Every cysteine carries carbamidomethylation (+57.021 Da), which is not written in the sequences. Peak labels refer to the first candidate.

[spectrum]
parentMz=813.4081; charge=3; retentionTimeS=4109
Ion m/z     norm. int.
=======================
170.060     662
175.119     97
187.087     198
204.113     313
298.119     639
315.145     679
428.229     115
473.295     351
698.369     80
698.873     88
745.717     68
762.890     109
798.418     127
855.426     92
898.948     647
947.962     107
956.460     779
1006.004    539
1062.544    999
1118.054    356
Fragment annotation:
1062.544: y19++
956.460: y17++
315.145: b2
898.948: y16++
298.119: b2-NH3
1006.004: y18++
1118.054: y20-NH3++
473.295: y4
798.418: y14++
428.229: b3
762.890: y13++
947.962: y17-NH3++
175.119: y1
855.426: y15++
698.873: y12++ isotope
698.369: y12++
Peptide candidates:
1) WQLVDSNAEALSFFELDAARR (very strong)
Modified residues: none; Molecular formula: C109H164N30O34; Monoisotopic mass: 2437.2026 Da; Precursor error: -0.1 ppm; From protein: Soluble lytic murein transglycosylase SdpA (sdpA, A0A0H3C7P1); Measured neutral mass: 2437.202 Da; Specificity: one end was not made by the enzyme

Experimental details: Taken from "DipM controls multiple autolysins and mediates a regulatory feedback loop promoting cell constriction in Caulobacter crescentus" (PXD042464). Species of origin: Caulobacter vibrioides. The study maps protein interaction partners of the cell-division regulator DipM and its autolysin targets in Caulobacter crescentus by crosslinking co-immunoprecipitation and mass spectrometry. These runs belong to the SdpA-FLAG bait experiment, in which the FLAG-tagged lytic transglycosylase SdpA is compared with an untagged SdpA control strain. Experimental condition: strain: NA1000 derivative; material: cells; extract: anti-FLAG co-immunoprecipitation after formaldehyde crosslinking. The enzyme used for digestion was trypsin. Tandem mass spectra were obtained on Q Exactive Plus by means of HCD fragmentation.